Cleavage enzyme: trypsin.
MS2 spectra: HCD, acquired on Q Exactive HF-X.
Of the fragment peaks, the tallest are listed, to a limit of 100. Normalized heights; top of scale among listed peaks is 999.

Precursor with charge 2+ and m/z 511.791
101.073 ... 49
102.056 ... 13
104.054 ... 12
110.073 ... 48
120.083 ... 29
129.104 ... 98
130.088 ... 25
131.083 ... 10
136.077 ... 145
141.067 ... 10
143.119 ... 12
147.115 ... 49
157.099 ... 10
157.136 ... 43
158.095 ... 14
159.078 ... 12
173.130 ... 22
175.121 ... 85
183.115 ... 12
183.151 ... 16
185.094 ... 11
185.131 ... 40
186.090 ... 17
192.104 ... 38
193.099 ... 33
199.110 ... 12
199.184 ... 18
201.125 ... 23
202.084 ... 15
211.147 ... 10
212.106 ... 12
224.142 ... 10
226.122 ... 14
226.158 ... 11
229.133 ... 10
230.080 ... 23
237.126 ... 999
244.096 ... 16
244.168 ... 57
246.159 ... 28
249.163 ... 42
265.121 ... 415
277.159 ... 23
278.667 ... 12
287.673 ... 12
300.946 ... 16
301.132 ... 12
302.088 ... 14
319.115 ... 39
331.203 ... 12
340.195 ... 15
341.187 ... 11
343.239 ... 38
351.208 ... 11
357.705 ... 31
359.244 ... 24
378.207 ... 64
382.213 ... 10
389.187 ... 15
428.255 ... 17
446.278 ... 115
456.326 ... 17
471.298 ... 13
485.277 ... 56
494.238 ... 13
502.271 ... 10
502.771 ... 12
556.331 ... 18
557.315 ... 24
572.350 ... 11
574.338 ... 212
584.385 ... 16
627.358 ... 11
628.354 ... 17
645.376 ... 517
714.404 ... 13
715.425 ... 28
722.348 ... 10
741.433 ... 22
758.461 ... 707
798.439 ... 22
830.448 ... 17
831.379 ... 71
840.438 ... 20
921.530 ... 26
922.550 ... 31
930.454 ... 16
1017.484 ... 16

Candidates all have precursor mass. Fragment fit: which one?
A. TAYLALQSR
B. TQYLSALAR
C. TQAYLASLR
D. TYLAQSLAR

The peptide is TYLAQSLAR (D).

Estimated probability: 99%
Marked peaks: 101.073 -> immonium Q; 136.077 -> immonium Y; 157.136 -> internal-LA-CO; 158.095 -> y1-NH3; 173.130 -> internal-SL-CO; 175.121 -> y1; 183.115 -> internal-SL-H2O; 185.131 -> internal-LA; 201.125 -> internal-SL; 229.133 -> y2-NH3; 237.126 -> a2; 246.159 -> y2; 249.163 -> internal-YL-CO; 265.121 -> b2; 277.159 -> internal-YL; 278.667 -> y5-H2O 2+; 287.673 -> y5 2+; 359.244 -> y3; 378.207 -> b3; 446.278 -> y4; 556.331 -> y5-H2O; 557.315 -> y5-NH3; 574.338 -> y5; 628.354 -> y6-NH3; 645.376 -> y6; 741.433 -> y7-NH3; 758.461 -> y7; 830.448 -> b8-H2O; 921.530 -> y8